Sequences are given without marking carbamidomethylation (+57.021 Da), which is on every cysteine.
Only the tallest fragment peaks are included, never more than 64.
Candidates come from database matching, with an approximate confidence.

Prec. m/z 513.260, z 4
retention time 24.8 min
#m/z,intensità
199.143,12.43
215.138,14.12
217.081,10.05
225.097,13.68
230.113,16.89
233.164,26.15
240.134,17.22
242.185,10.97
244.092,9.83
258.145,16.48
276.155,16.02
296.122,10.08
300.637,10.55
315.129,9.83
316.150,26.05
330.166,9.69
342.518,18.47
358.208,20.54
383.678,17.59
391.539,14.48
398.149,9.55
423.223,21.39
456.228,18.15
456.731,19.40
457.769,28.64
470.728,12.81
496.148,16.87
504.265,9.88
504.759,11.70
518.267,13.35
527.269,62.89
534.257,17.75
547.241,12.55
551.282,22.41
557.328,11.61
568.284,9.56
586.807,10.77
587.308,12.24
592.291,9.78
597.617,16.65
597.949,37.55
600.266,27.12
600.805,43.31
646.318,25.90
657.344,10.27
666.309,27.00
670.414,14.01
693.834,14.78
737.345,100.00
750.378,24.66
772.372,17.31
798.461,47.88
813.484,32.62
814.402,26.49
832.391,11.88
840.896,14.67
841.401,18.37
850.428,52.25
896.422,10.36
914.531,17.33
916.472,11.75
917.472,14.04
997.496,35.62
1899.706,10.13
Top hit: IKQHSHNAHFLADQFEK (99%)
Modified residues: none | Calculated monoisotopic mass: 2049.0181 Da | Share of listed intensity explained: 50% | Cleavages seen: 12 of 16 | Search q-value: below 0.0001
Fragment matches:
225.097  internal HS
242.185  b2+
244.092  internal DQ
258.145  y2-H2O+
276.155  y2+
315.129  internal ADQ
423.223  y3+
518.267  b9-H2O++
527.269  b9++
534.257  y4-NH3+
551.282  y4+
592.291  b15+++
600.805  b10++
646.318  y16+++
657.344  b11++
666.309  y5+
737.345  y6+
750.378  b13++
772.372  y13++
814.402  b14++
832.391  y14-NH3++
840.896  y14++
841.401  y14++ M+1
850.428  y7+
916.472  b8+
997.496  y8+

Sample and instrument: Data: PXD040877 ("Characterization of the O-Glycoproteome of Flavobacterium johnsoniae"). The sample is from Flavobacterium johnsoniae UW101. The proteins had been digested by trypsin. MS instrument: Orbitrap Fusion Lumos.